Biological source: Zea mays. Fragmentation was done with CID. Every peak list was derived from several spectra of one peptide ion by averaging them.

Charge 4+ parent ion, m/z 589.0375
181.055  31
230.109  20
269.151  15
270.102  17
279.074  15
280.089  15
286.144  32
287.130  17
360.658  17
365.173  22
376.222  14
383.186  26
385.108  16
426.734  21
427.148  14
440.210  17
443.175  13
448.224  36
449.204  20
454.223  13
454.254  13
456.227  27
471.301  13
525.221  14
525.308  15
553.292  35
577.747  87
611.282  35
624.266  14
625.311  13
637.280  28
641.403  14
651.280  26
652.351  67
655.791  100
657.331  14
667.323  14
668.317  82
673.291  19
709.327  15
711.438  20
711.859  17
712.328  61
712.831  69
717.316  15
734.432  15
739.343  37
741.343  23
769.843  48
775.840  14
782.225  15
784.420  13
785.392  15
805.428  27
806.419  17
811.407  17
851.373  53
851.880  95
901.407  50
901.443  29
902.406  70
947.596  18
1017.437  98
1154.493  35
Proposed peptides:
1. AVDPGLVYDLGVHDYAGYIC[Carbamidomethyl]R [very strong, 99%]
Theoretical neutral mass: 2352.1209 Da | Explained intensity: 61% | Cleavages seen: 15 of 20
Peak labels: 270.10: DPG internal, 286.14: b3+, 365.17: b4-H2O+, 376.22: LVY internal, 383.19: b4+, 440.21: b5+, 448.22: y3+, 553.29: b6+, 577.75: y9++, 611.28: y4+, 651.28: y5-NH3+, 652.35: b7+, 655.79: y11++, 668.32: y5+, 712.33: y12++, 712.83: y12++ iso1, 739.34: y6+, 769.84: y13++, 851.37: y14++, 851.88: y14++ iso1, 902.41: y7+, 1017.44: y8+, 1154.49: y9+